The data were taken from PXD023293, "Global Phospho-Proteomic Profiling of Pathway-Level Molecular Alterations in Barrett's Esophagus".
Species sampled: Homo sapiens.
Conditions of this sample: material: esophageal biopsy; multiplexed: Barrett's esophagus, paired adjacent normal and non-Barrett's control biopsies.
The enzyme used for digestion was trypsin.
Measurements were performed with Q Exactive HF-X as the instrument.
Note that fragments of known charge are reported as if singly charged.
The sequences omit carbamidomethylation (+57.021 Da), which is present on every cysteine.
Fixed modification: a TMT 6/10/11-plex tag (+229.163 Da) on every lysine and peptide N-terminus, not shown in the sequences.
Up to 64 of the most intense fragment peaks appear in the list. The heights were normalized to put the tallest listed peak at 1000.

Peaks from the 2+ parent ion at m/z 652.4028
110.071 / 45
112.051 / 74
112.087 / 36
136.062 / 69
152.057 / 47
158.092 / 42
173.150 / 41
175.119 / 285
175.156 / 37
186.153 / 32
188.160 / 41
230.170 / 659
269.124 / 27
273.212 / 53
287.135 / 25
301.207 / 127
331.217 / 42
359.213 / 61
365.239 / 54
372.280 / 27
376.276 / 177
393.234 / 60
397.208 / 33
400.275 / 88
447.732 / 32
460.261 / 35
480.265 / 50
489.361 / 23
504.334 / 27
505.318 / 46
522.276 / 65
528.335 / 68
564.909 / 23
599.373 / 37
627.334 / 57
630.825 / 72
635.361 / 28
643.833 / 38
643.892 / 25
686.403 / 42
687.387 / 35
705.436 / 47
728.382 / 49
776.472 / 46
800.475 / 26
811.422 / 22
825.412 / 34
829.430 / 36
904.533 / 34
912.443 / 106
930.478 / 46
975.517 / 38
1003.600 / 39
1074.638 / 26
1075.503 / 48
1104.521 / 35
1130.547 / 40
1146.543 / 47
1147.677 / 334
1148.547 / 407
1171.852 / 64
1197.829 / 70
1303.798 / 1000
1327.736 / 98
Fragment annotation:
intact tag 230.170
a1 273.212
b1 301.207
a2 372.280
y1 376.276
b2 400.275
y2 505.318
b3 528.335
b4 599.373
parent-NH3(2+) 643.892
b5 686.403
y4 705.436
y5 776.472
y6 904.533
y7 1003.600
parent 1303.798
ID: AVQASIEK [0.99]
PTMs: only the fixed ones
Bond coverage: 7 of 7
Observed mass: 1302.791 Da
Residues the ladder does not order: none